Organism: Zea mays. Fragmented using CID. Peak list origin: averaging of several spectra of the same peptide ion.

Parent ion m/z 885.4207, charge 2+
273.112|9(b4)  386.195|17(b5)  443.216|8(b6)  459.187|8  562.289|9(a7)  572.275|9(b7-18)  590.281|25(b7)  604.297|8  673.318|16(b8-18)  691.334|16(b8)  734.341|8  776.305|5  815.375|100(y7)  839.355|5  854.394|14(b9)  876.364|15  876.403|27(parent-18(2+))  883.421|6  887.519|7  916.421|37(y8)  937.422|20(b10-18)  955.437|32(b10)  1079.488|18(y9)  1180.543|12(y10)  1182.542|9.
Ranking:
1. SGGALGFTYTPPTTEDR (very likely, 90%)
Modifications: none
Chemical formula: C77H116N20O28
Bonds covered: 7 of 16